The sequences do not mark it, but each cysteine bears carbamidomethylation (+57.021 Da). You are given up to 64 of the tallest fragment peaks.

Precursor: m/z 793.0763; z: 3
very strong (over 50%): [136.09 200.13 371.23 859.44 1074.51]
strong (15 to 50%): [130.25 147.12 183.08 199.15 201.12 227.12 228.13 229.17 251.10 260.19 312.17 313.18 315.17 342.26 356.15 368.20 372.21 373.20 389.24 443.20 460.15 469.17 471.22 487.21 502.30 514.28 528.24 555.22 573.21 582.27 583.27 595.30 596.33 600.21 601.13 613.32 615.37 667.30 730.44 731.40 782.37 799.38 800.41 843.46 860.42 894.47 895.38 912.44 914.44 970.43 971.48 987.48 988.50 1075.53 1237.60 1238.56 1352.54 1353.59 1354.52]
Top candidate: AQINSVADLLDYSQEDLLEIK
Confidence: secure
Also possible: nothing close
PTMs: none; Formula: C104H169N25O38; Theoretical neutral mass: 2376.2060 Da; Precursor error: +0.4 ppm; Explained intensity: 61%; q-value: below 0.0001; Measured neutral mass: 2376.207 Da; Residues the ladder does not order: A1-Q2, N4-S5, A7-D8
Fragment matches:
y(1) 147.12
y(2) 260.19
y(3) 389.24
y(4) 502.30
y(5) 615.37
y(6) 730.44
y(7) 859.44
y(8) 987.48
y(9) 1074.51
y(10) 1237.60
y(11) 1352.54
b(2) 200.13
b(3) 313.18
b(5) 514.28
b(6) 613.32
b(8) 799.38
b(9) 912.44
y(3)-H2O 371.23
y(8)-NH3 970.43
b(2)-NH3 183.08
b(6)-H2O 595.30
b(6)-NH3 596.33
b(7)-NH3 667.30
b(8)-NH3 782.37
b(9)-H2O 894.47
b(9)-NH3 895.38
imm(Y) 136.09
y(6) isotope 731.40
y(7) isotope 860.42
y(8)-NH3 isotope 971.48
y(8) isotope 988.50
y(9) isotope 1075.53

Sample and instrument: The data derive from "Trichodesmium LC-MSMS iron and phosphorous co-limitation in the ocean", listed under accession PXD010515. The sample was prepared from Trichodesmium erythraeum IMS101. Sample details: strain: IMS101. The digestion used trypsin. Run on Orbitrap Fusion. Expect fragment mass errors of up to 0.5 m/z.